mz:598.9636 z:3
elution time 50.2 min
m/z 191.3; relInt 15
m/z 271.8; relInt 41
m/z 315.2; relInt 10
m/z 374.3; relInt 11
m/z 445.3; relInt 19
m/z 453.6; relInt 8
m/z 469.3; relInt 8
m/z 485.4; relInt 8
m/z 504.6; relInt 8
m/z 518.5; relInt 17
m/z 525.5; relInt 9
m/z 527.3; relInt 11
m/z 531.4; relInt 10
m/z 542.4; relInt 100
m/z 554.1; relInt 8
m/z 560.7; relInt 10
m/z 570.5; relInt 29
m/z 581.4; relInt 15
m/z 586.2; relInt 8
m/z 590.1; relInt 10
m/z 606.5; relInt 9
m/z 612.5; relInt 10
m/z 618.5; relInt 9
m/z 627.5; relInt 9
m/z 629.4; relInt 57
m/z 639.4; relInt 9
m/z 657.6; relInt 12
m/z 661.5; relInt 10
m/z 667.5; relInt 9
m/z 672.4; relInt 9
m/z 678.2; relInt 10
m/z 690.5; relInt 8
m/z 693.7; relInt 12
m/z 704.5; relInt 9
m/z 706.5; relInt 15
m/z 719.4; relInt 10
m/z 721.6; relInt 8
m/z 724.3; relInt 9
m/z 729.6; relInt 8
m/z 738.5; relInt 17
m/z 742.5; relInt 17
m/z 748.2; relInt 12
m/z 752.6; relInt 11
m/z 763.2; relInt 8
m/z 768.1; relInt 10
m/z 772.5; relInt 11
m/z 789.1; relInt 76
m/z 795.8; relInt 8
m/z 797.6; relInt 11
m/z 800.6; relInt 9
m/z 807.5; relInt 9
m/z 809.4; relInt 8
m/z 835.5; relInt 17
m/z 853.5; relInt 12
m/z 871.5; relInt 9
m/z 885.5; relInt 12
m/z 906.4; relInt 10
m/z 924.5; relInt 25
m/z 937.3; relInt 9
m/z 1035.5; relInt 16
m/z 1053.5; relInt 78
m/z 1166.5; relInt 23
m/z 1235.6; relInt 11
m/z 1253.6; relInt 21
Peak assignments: 374.3 is y3 +AQR, 445.3 is y4 +A, 542.4 is y5 +P, 271.8 is y5++, 629.4 is y6 +S, 315.2 is y6++, 742.5 is y7 +L, 871.5 is y8 +E, 789.1 is y14++, 809.4 is b7, 924.5 is b8 +D, 1053.5 is b9 +E, 527.3 is b9++, 1166.5 is b10 +L, 1253.6 is b11 +S, 627.5 is b11++, 1035.5 is b9-H2O, 518.5 is b9-H2O++, 618.5 is b11-H2O++, 191.3 is a2, 853.5 is y8-H2O or y15-H2O++
ID: AFTGREFDELSPAAQR [0.99]
Mods: none | Formula: C78H119N23O26 | Error: -0.4 ppm | Matched intensity: 56% | Protein match: Calcium-transporting ATPase (ATP2A2, A0ABM5F2E0) | Position in protein: 651-666 | Precursor neutral mass: 1793.869 Da | Residues whose order the peaks leave open: A1-F2, T3-F7, A14-R16

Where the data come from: Derived from Pogona vitticeps. Protease: trypsin. The instrument used was Orbitrap Fusion Lumos. Fragment tolerance: 0.5 m/z.